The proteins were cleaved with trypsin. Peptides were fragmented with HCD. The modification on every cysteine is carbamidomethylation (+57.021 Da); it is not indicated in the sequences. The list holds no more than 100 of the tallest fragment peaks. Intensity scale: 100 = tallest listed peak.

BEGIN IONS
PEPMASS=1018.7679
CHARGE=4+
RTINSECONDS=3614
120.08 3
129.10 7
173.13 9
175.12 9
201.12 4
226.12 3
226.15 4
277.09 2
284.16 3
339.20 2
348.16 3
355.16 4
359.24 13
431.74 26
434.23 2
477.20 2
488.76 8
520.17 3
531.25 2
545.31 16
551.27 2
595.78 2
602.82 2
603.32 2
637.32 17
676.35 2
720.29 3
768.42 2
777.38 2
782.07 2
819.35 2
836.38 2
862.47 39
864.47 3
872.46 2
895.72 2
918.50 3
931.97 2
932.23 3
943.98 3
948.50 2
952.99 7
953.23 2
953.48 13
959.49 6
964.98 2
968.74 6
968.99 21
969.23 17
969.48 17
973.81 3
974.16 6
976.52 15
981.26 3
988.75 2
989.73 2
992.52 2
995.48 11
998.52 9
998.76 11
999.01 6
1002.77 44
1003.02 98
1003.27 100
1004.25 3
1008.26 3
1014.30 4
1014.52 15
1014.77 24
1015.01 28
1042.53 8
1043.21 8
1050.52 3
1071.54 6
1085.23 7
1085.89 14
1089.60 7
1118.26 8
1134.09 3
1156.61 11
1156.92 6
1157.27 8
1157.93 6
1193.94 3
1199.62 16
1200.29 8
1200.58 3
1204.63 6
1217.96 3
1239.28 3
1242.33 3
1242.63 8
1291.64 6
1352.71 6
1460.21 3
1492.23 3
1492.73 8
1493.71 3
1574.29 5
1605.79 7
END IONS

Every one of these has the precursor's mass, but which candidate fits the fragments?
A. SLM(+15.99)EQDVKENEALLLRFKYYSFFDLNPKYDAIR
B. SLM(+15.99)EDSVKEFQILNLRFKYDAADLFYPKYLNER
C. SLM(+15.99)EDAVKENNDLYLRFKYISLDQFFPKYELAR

Candidate A.

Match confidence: 0.99
Assigned peaks: 120.08 [Imm-F], 173.13 [a2], 175.12 [y1], 201.12 [b2], 284.16 [b3-CH4SO], 348.16 [b3], 359.24 [y3], 431.74 [y7++], 477.20 [b4], 488.76 [y8++], 520.17 [int(M(+15.99)EQD)], 545.31 [y9++], 595.78 [b10++], 602.82 [y10++], 603.32 [y10++ 13C], 637.32 [y5], 676.35 [y11++], 720.29 [b6], 819.35 [b7], 862.47 [y7], 918.50 [y22+++], 959.49 [y8-NH3], 968.74 [y31++++], 968.99 [y31++++ 13C], 969.23 [y31++++ 13C2], 969.48 [y31++++ 13C3], 976.52 [y8], 1002.77 [prec-CH4SO++++], 1003.02 [prec-CH4SO++++ 13C], 1003.27 [prec-CH4SO++++ 13C2], 1014.52 [prec-NH3++++], 1014.77 [prec-NH3++++ 13C], 1015.01 [prec-NH3++++ 13C2], 1042.53 [y25+++], 1085.23 [y26+++], 1089.60 [y9], 1118.26 [y27+++], 1156.61 [y28+++], 1200.29 [b29+++], 1204.63 [y10], 1492.23 [b24++], 1492.73 [b24++ 13C], 1605.79 [b26++]